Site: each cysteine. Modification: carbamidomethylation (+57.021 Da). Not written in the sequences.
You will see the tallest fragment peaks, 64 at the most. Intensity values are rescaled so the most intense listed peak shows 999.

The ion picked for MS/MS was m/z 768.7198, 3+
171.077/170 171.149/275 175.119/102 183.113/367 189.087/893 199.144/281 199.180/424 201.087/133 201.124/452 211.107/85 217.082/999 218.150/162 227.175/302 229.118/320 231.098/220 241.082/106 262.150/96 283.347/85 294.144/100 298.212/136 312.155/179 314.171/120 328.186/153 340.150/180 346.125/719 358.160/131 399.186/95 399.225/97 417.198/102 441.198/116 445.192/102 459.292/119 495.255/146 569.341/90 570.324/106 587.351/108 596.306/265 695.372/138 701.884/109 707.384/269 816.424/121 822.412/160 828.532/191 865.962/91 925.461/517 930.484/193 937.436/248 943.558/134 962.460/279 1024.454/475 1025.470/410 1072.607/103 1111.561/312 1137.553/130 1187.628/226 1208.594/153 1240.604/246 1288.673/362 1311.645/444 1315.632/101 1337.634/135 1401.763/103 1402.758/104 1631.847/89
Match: SEEVEVTELTDEDLKQQLAK (confidence 0.99)
PTMs: none
Chemical formula: C97H162N24O40
Monoisotopic mass: 2303.1380 Da
Intensity explained: 41%
Bonds covered: 14 of 19
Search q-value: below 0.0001
Protein match: Thymopoietin b (tmpob, A0A8C4IPR0)
Protein positions: 89-108
Neutral mass: 2303.138 Da
Residues the ladder does not order: S1-E2, T7-E8, L14-K15, Q17-L18, A19-K20
Peak labels:
217.082  b2
189.087  a2
346.125  b3
201.124  y2-NH3
1288.673  y11
1187.628  y10
930.484  y16^2
828.532  y7
340.150  int(EEV-H2O)
218.150  y2
328.186  int(VEV)
943.558  y8
358.160  int(EEV)
816.424  y14^2
459.292  y4
587.351  y5
570.324  y5-NH3
1402.758  y12 iso1
1072.607  y9
1401.763  y12
445.192  b4
417.198  a4
865.962  y15^2
1631.847  y14

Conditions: Material from Dicentrarchus labrax was analysed. Sample conditions: material: liver; time: 85 days of feeding. Proteins were proteolysed with trypsin. MS used: Q Exactive.